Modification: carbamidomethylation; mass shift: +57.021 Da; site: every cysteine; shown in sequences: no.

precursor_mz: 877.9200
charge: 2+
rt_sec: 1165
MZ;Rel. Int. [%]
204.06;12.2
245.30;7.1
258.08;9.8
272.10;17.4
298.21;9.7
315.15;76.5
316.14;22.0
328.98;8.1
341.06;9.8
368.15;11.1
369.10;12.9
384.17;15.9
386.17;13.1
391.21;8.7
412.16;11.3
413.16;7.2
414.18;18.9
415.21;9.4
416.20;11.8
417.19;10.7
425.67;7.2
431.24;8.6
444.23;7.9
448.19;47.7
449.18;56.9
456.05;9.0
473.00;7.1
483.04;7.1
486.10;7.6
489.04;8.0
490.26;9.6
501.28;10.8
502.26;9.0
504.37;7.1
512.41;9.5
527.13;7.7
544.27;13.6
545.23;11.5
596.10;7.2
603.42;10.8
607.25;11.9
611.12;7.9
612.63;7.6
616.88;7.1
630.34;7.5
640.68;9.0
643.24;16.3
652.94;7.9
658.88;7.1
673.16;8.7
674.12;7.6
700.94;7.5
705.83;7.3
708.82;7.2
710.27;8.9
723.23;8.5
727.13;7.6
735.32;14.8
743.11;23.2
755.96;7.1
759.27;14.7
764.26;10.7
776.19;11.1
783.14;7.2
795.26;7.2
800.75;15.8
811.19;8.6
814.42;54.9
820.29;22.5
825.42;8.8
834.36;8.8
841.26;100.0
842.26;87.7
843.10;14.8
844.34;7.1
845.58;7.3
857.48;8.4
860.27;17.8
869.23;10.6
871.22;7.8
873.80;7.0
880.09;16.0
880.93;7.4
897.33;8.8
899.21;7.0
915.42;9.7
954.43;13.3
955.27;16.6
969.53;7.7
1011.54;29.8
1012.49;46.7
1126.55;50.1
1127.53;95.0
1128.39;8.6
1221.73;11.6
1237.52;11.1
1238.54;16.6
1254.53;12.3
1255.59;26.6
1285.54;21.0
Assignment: GEQVSQN[Deamidated]GLPAEQGSPR (confidence 0.80); or GEQVSQNGLPAEQ[Deamidated]GSPR (confidence 0.15)
Positional isomers that this scan does not fully resolve.
Measured neutral mass: 1753.825 Da
Annotation (top candidate): 272.10 [y2], 315.15 [b3], 386.17 [a4], 414.18 [b4], 416.20 [y4], 501.28 [b5], 544.27 [y5], 841.26 [y8], 897.33 [b9-NH3], 954.43 [y9], 1011.54 [y10], 1126.55 [y11], 1254.53 [y12]

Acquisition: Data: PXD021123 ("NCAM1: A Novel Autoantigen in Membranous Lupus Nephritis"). Organism of origin: Homo sapiens. Enzyme used for proteolysis: trypsin. Spectra were recorded on Orbitrap Fusion Lumos using HCD fragmentation. Fragment m/z values are accurate only to about 0.5.